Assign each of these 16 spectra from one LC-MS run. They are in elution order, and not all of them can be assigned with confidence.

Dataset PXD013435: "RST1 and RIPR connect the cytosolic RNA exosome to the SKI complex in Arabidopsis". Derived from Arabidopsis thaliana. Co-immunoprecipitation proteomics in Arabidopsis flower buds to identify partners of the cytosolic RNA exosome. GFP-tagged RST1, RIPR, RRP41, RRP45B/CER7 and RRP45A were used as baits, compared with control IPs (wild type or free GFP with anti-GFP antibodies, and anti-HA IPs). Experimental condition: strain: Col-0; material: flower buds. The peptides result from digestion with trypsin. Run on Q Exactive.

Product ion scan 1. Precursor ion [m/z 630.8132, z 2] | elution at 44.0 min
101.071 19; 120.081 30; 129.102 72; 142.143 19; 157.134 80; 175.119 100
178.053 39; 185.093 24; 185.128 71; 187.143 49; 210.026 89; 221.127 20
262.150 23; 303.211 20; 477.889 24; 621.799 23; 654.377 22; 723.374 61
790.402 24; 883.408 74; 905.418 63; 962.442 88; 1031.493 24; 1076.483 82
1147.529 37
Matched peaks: 101.071 (imm. Q), 157.134 (a2), 175.119 (y1), 185.128 (b2), 262.150 (y2), 621.799 (prec-H2O++), 790.402 (y7), 905.418 (y8), 962.442 (y9), 1076.483 (y10), 1147.529 (y11)
Potential peptides:
  IANGN(+0.98)GEQTLSR (secure, 98%)
Bonds covered: 7 of 11; Precursor neutral mass: 1259.612 Da; Order not fixed by the main ion series: G6-L10

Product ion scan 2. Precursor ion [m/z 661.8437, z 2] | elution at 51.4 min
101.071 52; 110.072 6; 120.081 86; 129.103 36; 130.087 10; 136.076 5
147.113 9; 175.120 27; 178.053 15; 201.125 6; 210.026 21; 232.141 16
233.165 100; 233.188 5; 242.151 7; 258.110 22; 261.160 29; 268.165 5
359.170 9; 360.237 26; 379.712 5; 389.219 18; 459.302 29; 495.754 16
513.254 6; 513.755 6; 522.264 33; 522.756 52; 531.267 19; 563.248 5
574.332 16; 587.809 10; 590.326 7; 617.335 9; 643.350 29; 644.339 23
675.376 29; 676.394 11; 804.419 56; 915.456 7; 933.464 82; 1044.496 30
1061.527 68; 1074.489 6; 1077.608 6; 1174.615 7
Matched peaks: 101.071 (imm. Q), 120.081 (imm. F), 175.120 (y1), 232.141 (y2), 233.165 (a2), 242.151 (LQ internal), 258.110 (QE internal), 261.160 (b2), 360.237 (y3), 389.219 (b3), 459.302 (y4), 522.264 (y9-H2O++), 522.756 (y9-NH3++), 531.267 (y9++), 574.332 (y5), 587.809 (y10++), 675.376 (y6), 804.419 (y7), 915.456 (y8-H2O), 933.464 (y8), 1044.496 (y9-NH3), 1061.527 (y9), 1174.615 (y10)
Potential peptides:
  FLQEETDVKGR as its M+1 isotope (secure, 99%)
Bonds covered: 10 of 10; Organism: Arabidopsis thaliana; Precursor neutral mass: 1321.673 Da (M+1 peak); Order not fixed by the main ion series: none

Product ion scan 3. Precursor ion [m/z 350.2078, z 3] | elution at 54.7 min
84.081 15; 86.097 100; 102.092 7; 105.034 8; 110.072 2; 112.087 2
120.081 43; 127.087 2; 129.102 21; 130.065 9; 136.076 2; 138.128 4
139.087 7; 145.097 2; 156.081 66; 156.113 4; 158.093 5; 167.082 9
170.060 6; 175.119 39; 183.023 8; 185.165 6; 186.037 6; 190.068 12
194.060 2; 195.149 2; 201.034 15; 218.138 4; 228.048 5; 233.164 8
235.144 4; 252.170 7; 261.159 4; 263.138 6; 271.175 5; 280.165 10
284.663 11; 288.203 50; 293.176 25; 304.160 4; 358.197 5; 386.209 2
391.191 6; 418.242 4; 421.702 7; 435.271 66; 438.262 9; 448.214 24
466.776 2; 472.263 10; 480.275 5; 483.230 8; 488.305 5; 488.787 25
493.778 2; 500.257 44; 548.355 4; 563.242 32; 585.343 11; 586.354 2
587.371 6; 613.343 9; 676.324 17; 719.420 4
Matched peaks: 86.097 (imm. L/I), 112.087 (imm. R-NH3), 120.081 (imm. F), 145.097 (a2), 158.093 (y1-NH3), 175.119 (y1), 218.138 (y3++), 233.164 (IF-CO internal), 261.159 (IF internal), 271.175 (y2-NH3), 288.203 (y2), 418.242 (y3-NH3), 435.271 (y3), 438.262 (y7++), 472.263 (a5), 480.275 (y8-NH3++), 483.230 (b5-NH3), 488.787 (y8++), 500.257 (b5), 548.355 (y4), 585.343 (a6), 613.343 (b6), 719.420 (y6)
Potential peptides:
  ATRGNIFIR as its M+1 isotope (secure, 99%)
Bonds covered: 7 of 8; Precursor neutral mass: 1047.602 Da (M+1 peak); Order not fixed by the main ion series: G4-N5

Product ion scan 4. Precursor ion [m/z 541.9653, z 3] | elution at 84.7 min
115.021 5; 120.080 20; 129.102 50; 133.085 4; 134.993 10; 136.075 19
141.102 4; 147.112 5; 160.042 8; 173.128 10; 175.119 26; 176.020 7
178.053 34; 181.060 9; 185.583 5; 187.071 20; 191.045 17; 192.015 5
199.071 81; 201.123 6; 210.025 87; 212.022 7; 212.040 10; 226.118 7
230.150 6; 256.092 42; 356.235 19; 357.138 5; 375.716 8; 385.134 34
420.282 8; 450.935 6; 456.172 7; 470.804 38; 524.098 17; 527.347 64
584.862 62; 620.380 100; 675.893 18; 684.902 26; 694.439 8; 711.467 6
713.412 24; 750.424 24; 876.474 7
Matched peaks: 175.119 (y1), 181.060 (b2-H2O), 187.071 (GE internal), 199.071 (b2), 230.150 (TK internal), 256.092 (b3), 356.235 (y6++), 357.138 (a4), 385.134 (b4), 420.282 (y7++), 456.172 (b5), 470.804 (y8++), 527.347 (y9++), 584.862 (y10++), 620.380 (y11++), 675.893 (y12-H2O++), 684.902 (y12++), 694.439 (y6-NH3), 711.467 (y6), 713.412 (y13++)
Potential peptides:
  TN(-17.03)GEADITKPLLGRR (favoured, 75%)
Precursor neutral mass: 1622.874 Da

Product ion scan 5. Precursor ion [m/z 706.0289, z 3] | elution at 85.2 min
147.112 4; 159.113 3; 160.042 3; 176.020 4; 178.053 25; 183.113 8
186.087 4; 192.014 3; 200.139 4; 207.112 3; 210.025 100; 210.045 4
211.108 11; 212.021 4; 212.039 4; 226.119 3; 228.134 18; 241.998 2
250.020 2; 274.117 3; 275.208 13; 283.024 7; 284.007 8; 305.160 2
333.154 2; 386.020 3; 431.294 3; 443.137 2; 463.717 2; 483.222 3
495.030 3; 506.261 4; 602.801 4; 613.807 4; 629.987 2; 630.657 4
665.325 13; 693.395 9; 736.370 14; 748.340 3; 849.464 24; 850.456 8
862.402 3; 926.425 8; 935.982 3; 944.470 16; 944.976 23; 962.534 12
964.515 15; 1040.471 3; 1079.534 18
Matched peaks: 147.112 (y1), 200.139 (a2), 211.108 (b2-NH3), 228.134 (b2), 275.208 (y2), 463.717 (b8++), 629.987 (y17+++), 665.325 (y6), 736.370 (y7), 849.464 (y8), 926.425 (b8), 935.982 (y17-NH3++), 944.470 (y17++), 944.976 (y17++ isotope), 962.534 (y9), 1040.471 (b9)
Potential peptides:
  LNPDDDKQNILLAGMSDKK as its M+1 isotope (probable, 95%)
Bonds covered: 9 of 18; Precursor neutral mass: 2115.065 Da (M+1 peak); Order not fixed by the main ion series: L1-N2, P3-Q8, G14-D17

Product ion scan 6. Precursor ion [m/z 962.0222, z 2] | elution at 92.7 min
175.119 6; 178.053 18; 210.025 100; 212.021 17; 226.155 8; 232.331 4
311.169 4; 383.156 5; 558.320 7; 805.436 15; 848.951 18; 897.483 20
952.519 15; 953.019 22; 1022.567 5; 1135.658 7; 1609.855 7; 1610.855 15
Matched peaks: 175.119 (y1), 226.155 (b2), 805.436 (y13++), 848.951 (y14++), 897.483 (y15++), 952.519 (prec-H2O++), 953.019 (prec-NH3++), 1022.567 (y8), 1135.658 (y9), 1609.855 (y13), 1610.855 (y13 isotope)
Potential peptides:
  KPSPTFELSKQELYVR as its M+1 isotope (probable, 90%)
Bonds covered: 6 of 15; Organism: Arabidopsis thaliana; Precursor neutral mass: 1922.030 Da (M+1 peak); Order not fixed by the main ion series: P4-E7, S9-V15

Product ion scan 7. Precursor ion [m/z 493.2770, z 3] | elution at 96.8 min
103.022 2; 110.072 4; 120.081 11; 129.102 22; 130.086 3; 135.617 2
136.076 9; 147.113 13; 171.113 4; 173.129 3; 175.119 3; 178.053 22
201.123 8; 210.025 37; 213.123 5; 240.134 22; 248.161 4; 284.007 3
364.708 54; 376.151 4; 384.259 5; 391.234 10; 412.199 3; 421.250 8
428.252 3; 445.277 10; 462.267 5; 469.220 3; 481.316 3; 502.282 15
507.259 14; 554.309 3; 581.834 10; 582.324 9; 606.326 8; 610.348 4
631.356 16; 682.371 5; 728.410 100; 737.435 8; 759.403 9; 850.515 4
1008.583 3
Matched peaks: 120.081 (imm. F), 129.102 (y1-H2O), 130.086 (y1-NH3), 147.113 (y1), 171.113 (b2), 240.134 (b3-H2O), 391.234 (y3), 462.267 (y4), 581.834 (y11++), 610.348 (y12++), 682.371 (y14++), 737.435 (y6), 850.515 (y7), 1008.583 (y9)
Potential peptides:
  IGSGPGSAIFKAPFK as its M+1 isotope (secure, 99%)
Bonds covered: 10 of 14; Precursor neutral mass: 1476.809 Da (M+1 peak); Order not fixed by the main ion series: P5-G6, S7-A8, F10-K11, P13-F14

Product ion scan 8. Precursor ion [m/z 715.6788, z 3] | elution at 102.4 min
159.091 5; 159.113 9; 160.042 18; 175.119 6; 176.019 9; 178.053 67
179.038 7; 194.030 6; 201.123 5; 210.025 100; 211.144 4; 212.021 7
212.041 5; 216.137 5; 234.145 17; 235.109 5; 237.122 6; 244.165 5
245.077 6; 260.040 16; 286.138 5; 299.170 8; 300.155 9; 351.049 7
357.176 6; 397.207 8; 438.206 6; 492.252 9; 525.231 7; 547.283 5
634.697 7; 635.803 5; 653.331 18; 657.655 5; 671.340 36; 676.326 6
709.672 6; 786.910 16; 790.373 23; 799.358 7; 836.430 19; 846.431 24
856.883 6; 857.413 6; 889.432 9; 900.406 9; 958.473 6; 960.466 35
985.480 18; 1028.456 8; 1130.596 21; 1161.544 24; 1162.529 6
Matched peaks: 175.119 (y1), 492.252 (y9++), 547.283 (y5), 676.326 (y6), 709.672 (prec-NH3+++), 790.373 (b15-H2O++), 846.431 (y8), 856.883 (b16++), 985.480 (y18++), 1161.544 (b11)
Potential peptides:
  SSGSISEREVEHGLEDVASR as its M+1 isotope (probable, 90%)
Bonds covered: 7 of 19; Precursor neutral mass: 2144.015 Da (M+1 peak); Order not fixed by the main ion series: G3-E11, G13-L14, V17-S19

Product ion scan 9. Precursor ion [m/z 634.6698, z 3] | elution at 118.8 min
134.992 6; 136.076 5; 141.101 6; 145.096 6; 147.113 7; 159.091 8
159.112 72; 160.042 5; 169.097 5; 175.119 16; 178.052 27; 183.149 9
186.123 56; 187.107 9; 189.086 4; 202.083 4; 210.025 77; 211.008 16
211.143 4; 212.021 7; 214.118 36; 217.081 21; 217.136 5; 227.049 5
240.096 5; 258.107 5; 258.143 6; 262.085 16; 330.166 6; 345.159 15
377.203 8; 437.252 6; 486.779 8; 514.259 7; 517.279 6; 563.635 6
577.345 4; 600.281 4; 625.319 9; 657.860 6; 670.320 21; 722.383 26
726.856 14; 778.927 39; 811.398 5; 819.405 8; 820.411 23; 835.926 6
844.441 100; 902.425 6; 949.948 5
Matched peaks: 175.119 (y1), 186.123 (a2), 214.118 (b2), 345.159 (b3), 486.779 (y8++), 517.279 (y4), 657.860 (y11++), 722.383 (y12++), 778.927 (y13++), 835.926 (y14-NH3++), 844.441 (y14++)
Potential peptides:
  NVMIENIDKVLDRGER as its M+1 isotope (probable, 90%)
Bonds covered: 7 of 15; Precursor neutral mass: 1900.988 Da (M+1 peak); Order not fixed by the main ion series: N1-V2, N6-D8, K9-D12, R13-E15

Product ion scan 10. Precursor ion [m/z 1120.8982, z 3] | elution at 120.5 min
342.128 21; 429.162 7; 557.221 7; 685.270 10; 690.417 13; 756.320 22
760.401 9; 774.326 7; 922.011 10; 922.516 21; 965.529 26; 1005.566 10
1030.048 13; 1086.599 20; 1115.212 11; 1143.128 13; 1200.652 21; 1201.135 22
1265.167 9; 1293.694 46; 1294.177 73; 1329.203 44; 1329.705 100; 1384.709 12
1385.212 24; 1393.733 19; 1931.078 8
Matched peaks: 342.128 (b3-H2O), 429.162 (b4-H2O), 557.221 (b5-H2O), 685.270 (b6-H2O), 690.417 (y6), 756.320 (b7-H2O), 760.401 (y13++), 774.326 (b7), 922.011 (y16++), 922.516 (y16++ isotope), 965.529 (y17++), 1005.566 (y9), 1030.048 (y18++), 1086.599 (y19++), 1143.128 (y20++), 1200.652 (y21++), 1265.167 (y22++), 1293.694 (y23++), 1329.203 (y24++), 1329.705 (y24++ isotope), 1384.709 (y25-NH3++), 1385.212 (y25-NH3++ isotope)
Potential peptides:
  ETESQQAGEDLLESPLLQEEKSIDSTKQVK as its M+1 isotope (probable, 90%)
Bonds covered: 12 of 29; Precursor neutral mass: 3359.673 Da (M+1 peak); Order not fixed by the main ion series: E1-Q6, P15-L17, Q18-K21, S22-D24, S25-K30

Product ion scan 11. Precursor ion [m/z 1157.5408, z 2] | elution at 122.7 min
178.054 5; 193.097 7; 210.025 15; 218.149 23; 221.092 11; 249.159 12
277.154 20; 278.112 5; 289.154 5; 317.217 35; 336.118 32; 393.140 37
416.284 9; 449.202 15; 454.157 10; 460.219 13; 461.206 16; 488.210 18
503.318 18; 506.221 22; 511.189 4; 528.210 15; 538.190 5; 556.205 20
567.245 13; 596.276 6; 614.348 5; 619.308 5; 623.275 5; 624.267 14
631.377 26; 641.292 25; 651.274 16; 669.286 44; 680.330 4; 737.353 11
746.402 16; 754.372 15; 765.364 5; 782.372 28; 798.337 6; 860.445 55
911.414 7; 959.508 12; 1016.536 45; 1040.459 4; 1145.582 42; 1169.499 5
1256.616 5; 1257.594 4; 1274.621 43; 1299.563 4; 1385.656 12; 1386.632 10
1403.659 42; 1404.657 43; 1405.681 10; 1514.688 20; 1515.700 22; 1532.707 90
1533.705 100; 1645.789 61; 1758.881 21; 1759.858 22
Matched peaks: 193.097 (a2), 218.149 (y2), 221.092 (b2), 249.159 (YL-CO internal), 277.154 (YL internal), 278.112 (b3), 317.217 (y3), 336.118 (YGD internal), 393.140 (b4), 416.284 (y4), 449.202 (GDYL internal), 503.318 (y5), 528.210 (a5), 538.190 (b5-H2O), 556.205 (b5), 614.348 (y6-NH3), 631.377 (y6), 641.292 (a6), 651.274 (b6-H2O), 669.286 (b6), 746.402 (y7), 754.372 (a7), 782.372 (b7), 860.445 (y8), 911.414 (b8), 959.508 (y9), 1016.536 (y10), 1040.459 (b9), 1145.582 (y11), 1169.499 (b10), 1256.616 (y12-H2O), 1257.594 (y12-NH3), 1274.621 (y12), 1385.656 (y13-H2O), 1386.632 (y13-NH3), 1403.659 (y13), 1404.657 (y13 isotope), 1514.688 (y14-H2O), 1515.700 (y14-H2O isotope), 1532.707 (y14), 1533.705 (y14 isotope), 1645.789 (y15), 1758.881 (y16)
Potential peptides:
  GYGDYLIEEEEGVNDQSVVAK (secure, 99%)
Bonds covered: 18 of 20; Precursor neutral mass: 2313.067 Da; Order not fixed by the main ion series: G1-Y2, A20-K21

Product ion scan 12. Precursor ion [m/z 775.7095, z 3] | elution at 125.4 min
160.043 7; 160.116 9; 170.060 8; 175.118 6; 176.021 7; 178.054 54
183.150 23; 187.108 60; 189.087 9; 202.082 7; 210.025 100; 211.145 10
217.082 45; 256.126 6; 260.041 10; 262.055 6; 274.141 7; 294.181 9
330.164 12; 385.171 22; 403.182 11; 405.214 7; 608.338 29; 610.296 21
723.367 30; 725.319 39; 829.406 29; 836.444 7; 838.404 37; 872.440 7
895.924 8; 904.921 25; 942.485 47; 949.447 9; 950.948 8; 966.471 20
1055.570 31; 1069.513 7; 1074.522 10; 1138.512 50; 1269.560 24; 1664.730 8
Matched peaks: 175.118 (y1), 610.296 (y5), 725.319 (y6), 829.406 (b8), 838.404 (y7), 942.485 (b9), 949.447 (y8-NH3), 966.471 (y8), 1055.570 (b10), 1138.512 (y10), 1269.560 (y11), 1664.730 (y15-NH3)
Potential peptides:
  KSAENLGELLMGDQIDNSAYR as its M+1 isotope (probable, 90%)
Bonds covered: 9 of 20; Precursor neutral mass: 2324.107 Da (M+1 peak); Order not fixed by the main ion series: K1-E8, G12-D13, N17-Y20

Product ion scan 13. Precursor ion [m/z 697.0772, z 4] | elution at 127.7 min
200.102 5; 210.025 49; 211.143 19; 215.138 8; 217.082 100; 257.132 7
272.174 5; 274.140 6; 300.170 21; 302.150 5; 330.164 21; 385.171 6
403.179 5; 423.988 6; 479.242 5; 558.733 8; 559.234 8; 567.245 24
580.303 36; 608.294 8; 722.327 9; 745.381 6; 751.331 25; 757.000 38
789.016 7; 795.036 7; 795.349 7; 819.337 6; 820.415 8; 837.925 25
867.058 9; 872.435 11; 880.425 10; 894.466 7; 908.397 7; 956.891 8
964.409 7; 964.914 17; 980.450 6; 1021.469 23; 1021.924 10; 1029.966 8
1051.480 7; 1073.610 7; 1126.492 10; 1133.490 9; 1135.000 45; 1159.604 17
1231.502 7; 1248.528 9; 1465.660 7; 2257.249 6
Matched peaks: no ion series assigned
Potential peptides: not identified
Precursor neutral mass: 2784.280 Da

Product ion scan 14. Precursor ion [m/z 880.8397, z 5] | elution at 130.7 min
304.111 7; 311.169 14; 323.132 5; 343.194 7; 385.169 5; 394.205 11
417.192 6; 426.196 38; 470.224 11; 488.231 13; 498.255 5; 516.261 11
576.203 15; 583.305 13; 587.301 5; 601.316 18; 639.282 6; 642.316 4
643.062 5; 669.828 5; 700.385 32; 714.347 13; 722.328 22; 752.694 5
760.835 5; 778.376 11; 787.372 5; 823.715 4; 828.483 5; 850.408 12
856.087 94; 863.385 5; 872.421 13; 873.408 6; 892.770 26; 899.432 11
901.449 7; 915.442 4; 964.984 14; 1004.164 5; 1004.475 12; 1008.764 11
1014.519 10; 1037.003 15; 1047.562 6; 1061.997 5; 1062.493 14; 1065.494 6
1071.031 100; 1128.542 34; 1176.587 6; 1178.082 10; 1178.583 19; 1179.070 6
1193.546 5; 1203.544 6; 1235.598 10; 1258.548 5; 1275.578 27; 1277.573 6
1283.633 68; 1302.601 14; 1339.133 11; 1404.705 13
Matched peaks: 304.111 (STD internal), 311.169 (PNV internal), 343.194 (TLQ internal), 417.192 (LSTD internal), 426.196 (PNVD internal), 470.224 (b5-H2O), 488.231 (b5), 583.305 (b6-H2O), 601.316 (b6), 700.385 (b7), 714.347 (y18+++), 752.694 (y19+++), 823.715 (y21+++), 856.087 (y22+++), 901.449 (b9), 915.442 (y15++), 964.984 (y16++), 1047.562 (y9), 1062.493 (y18-NH3++), 1071.031 (y18++), 1128.542 (y19++), 1176.587 (y10), 1178.082 (y20++), 1178.583 (y20++ isotope), 1258.548 (b12-NH3), 1275.578 (b12), 1283.633 (y22++), 1339.133 (y23-NH3++), 1404.705 (y12)
Potential peptides:
  ALSTDLVSNMNELTTLQPNVDPDVC(+57.02)HKDLESEEIQSVKK as its M+3 isotope (probable, 85%)
Bonds covered: 15 of 38; Precursor neutral mass: 4399.162 Da (M+3 peak); Order not fixed by the main ion series: A1-D5, S8-N9, M10-E12, L13-Q17, P22-D23, C25-K27, D28-L29, S31-K39

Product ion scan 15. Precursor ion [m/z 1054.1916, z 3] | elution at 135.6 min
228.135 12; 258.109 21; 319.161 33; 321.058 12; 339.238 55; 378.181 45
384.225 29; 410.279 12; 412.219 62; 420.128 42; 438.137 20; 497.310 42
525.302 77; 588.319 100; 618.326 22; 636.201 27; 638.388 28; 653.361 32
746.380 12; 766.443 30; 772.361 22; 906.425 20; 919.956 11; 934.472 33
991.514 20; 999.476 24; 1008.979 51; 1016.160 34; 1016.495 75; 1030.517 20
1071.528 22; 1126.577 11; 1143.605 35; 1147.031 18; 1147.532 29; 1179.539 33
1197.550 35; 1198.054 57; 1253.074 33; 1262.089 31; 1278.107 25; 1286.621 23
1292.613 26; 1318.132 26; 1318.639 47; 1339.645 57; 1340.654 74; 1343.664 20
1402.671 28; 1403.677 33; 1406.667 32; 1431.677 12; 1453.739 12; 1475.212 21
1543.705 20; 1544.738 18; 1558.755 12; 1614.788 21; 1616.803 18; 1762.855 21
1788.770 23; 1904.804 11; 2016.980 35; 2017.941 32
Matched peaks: 228.135 (NI internal), 339.238 (PLK internal), 378.181 (y3), 384.225 (a5), 410.279 (PLKA internal), 412.219 (b5), 497.310 (a6), 525.302 (b6), 588.319 (y5), 638.388 (b7), 746.380 (y7), 766.443 (b8), 772.361 (y13++), 906.425 (y8), 934.472 (b18++), 1008.979 (y18++), 1016.160 (y28+++), 1016.495 (y28+++ isotope), 1126.577 (b11-NH3), 1143.605 (b11), 1147.031 (y20++), 1147.532 (y20++ isotope), 1179.539 (y10), 1197.550 (y21++), 1198.054 (y21++ isotope), 1253.074 (y22-NH3++), 1278.107 (b24-NH3++), 1286.621 (b24++), 1292.613 (y11), 1318.132 (y23++), 1318.639 (y23++ isotope), 1406.667 (y12), 1431.677 (y26++), 1475.212 (y27++), 1543.705 (y13), 2016.980 (y18)
Potential peptides:
  IPSGGLLQTFEPSAFAHNIC(+57.02)LC(+57.02)GTPLKAC(+57.02) as its M+1 isotope (secure, 99%)
Bonds covered: 17 of 28; Precursor neutral mass: 3159.553 Da (M+1 peak); Order not fixed by the main ion series: F10-E11, P12-A16, C20-L21, G23-T24, P25-L26, K27-C29

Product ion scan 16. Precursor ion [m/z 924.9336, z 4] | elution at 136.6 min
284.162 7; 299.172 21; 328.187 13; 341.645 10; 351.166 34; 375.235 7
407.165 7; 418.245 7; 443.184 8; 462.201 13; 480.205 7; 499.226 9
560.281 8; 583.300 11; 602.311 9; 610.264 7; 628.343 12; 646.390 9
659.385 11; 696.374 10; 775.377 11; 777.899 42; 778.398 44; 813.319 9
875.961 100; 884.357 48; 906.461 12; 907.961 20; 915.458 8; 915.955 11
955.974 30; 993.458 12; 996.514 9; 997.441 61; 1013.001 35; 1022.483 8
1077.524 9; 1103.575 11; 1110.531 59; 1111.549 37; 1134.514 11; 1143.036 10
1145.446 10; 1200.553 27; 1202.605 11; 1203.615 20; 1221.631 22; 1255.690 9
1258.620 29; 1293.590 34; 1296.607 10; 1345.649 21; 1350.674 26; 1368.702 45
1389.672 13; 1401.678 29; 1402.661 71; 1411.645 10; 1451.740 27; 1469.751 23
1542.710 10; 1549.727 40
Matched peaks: 284.162 (VPS internal), 341.645 (b7++), 407.165 (b8++), 499.226 (b10++), 628.343 (y11++), 659.385 (y6), 777.899 (y14++), 778.398 (y14++ isotope), 813.319 (b8), 875.961 (y16++), 884.357 (b9), 955.974 (y17++), 997.441 (b10), 1013.001 (y18++), 1077.524 (y19++), 1110.531 (b11), 1134.514 (y20-NH3++), 1143.036 (y20++), 1200.553 (y21++), 1255.690 (y11), 1293.590 (y22++), 1296.607 (b12), 1411.645 (b13)
Potential peptides:
  HSSTDGPMAILWDMENC(+57.02)PVPSDVRPEDVASNIR as its M+1 isotope (probable, 90%)
Bonds covered: 14 of 32; Precursor neutral mass: 3695.705 Da (M+1 peak); Order not fixed by the main ion series: H1-P7, P18-V19, P20-D22, V23-D27, V28-R33